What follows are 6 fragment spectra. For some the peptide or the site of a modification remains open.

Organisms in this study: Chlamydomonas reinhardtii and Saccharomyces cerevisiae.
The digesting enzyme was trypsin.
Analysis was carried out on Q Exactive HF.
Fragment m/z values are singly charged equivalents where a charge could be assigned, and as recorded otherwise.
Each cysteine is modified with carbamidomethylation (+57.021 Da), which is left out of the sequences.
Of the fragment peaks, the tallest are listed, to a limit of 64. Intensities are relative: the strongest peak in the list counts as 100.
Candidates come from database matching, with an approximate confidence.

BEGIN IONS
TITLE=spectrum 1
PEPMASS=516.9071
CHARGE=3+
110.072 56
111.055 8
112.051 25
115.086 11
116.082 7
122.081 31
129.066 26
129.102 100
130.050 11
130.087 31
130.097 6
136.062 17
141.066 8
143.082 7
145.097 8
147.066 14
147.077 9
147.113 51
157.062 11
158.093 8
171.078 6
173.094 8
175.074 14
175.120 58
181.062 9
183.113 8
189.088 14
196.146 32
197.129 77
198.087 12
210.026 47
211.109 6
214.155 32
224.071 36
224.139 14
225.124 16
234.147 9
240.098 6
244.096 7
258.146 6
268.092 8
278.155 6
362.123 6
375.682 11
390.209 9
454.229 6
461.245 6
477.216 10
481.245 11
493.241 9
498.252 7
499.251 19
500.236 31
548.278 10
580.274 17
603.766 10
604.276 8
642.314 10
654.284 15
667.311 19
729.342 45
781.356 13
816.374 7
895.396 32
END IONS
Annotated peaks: 110.072 is immonium H, 129.102 is y1-H2O, 130.087 is y1-NH3, 147.113 is y1, 214.155 is a2, 224.139 is b2-H2O, 225.124 is b2-NH3, 278.155 is y2, 375.682 is b7-H2O++, 493.241 is y4, 499.251 is b5-H2O, 500.236 is b5-NH3, 580.274 is y5, 603.766 is y11++, 654.284 is y12++, 667.311 is y6, 781.356 is y7, 895.396 is y8
Possible identities: {"QLTSSHNNSSTNMK": 0.99}
Elemental formula: C60H101N21O25S | Monoisotopic mass: 1547.6998 Da | Cleavages seen: 9 of 13 | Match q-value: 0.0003

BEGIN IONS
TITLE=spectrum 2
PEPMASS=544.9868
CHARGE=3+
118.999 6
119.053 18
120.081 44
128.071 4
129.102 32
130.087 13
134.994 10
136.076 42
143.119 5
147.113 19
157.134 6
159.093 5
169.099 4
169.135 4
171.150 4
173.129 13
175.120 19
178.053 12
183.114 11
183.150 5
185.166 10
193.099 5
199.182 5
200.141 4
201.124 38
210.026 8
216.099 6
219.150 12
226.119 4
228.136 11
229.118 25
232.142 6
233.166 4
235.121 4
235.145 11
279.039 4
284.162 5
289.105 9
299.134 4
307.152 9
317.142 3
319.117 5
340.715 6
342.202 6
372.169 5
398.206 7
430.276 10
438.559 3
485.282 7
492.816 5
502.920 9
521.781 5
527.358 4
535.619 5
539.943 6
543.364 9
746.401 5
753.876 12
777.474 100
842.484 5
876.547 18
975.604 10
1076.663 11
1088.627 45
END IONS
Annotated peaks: 175.120 is y1, 201.124 is a2, 229.118 is b2, 232.142 is y2, 340.715 is y6++, 342.202 is b3, 430.276 is y4, 543.364 is y5, 777.474 is y7, 876.547 is y8, 975.604 is y9, 1076.663 is y10
Possible identities: {"IDLNTTVVPHIVVGR": 0.99}
Elemental formula: C73H125N21O21 | Monoisotopic mass: 1631.9359 Da | Cleavages seen: 11 of 14 | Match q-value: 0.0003

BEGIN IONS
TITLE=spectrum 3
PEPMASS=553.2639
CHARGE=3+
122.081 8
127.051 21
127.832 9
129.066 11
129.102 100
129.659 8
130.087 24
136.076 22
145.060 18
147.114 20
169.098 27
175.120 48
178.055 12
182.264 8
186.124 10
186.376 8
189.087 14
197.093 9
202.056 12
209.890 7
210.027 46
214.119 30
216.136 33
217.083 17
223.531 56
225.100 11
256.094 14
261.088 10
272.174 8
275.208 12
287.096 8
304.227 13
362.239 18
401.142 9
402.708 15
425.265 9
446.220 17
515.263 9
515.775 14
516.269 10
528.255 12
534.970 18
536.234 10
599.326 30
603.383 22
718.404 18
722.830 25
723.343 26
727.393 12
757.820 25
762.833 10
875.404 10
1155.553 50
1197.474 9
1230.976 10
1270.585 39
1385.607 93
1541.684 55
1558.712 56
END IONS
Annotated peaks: 129.102 is y1-H2O, 130.087 is y1-NH3, 147.114 is y1, 186.124 is a2, 197.093 is b2-NH3, 214.119 is b2, 275.208 is y2, 287.096 is internal GND, 362.239 is y3, 401.142 is internal NGND, 515.263 is y10++, 603.383 is y6, 718.404 is y7, 722.830 is y14++, 1541.684 is y15-NH3, 1558.712 is y15
Possible identities: {"VNGNDESSHDAGISKK": 0.99}
Elemental formula: C66H108N22O28 | Monoisotopic mass: 1656.7703 Da | Cleavages seen: 8 of 15 | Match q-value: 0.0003

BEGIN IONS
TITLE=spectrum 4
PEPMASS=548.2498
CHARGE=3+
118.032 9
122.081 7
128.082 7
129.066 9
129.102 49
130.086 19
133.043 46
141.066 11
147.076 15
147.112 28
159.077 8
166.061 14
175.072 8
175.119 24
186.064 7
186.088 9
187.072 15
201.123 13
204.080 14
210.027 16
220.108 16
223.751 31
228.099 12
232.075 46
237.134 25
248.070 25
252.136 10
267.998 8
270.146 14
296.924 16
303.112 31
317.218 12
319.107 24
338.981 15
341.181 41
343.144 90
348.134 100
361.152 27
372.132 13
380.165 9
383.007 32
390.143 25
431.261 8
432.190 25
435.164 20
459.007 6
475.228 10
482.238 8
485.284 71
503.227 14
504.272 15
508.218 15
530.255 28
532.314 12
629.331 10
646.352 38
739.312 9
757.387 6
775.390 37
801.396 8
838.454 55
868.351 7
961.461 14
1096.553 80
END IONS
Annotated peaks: 129.102 is y1-H2O, 130.086 is y1-NH3, 147.112 is y1, 186.088 is b2, 317.218 is y3, 361.152 is b8-H2O++, 380.165 is b4, 431.261 is y4, 508.218 is b5, 532.314 is y5, 629.331 is y6-NH3, 646.352 is y6, 739.312 is b8, 757.387 is y7-H2O, 775.390 is y7, 868.351 is b9, 961.461 is y9
Possible identities: {"GQHGQSSGEENTNGLK": 0.99}
Elemental formula: C64H103N23O28 | Monoisotopic mass: 1641.7343 Da | Cleavages seen: 11 of 15 | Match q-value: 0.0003

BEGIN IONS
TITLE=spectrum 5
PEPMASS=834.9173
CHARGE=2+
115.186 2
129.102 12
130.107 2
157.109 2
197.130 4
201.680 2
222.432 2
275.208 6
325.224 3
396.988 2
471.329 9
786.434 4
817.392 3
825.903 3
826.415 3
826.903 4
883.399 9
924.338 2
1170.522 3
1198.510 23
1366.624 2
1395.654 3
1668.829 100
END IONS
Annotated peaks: 129.102 is y1-H2O, 130.107 is y1-H2O iso1, 275.208 is y2, 325.224 is internal PVK, 471.329 is y4, 786.434 is y7, 883.399 is b9, 1198.510 is b12, 1668.829 is precursor
Possible identities: {"RPNSAAGNDGEEPVKK": 0.60}

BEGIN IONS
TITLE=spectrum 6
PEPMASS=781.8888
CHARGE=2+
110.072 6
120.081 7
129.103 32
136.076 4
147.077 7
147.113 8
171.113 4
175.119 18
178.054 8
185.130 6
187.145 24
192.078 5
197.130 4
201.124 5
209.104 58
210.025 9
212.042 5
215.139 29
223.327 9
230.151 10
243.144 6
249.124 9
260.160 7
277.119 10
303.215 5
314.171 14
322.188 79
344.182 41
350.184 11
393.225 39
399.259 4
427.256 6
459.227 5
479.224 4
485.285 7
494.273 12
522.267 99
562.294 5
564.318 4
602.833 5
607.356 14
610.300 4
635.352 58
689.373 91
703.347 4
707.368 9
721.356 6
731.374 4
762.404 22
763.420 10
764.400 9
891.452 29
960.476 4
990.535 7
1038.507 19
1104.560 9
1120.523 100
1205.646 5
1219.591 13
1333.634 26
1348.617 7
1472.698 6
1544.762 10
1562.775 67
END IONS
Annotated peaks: 175.119 is y1, 187.145 is a2, 197.130 is b2-H2O, 215.139 is b2, 303.215 is y2, 344.182 is b3, 610.300 is y11++, 707.368 is y6, 1120.523 is y10, 1219.591 is y11, 1562.775 is precursor
Possible identities: {"TIEVPSNDSSTEKR": 0.95}
Elemental formula: C63H107N19O27 | Monoisotopic mass: 1561.7584 Da | Cleavages seen: 6 of 13 | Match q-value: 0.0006
Likely co-fragmented peptide: TKNDNVESLNSSVR (2+, m/z 781.89): 230.151 is b2, 562.294 is y5, 891.452 is y8, 1104.560 is y10, 1333.634 is y12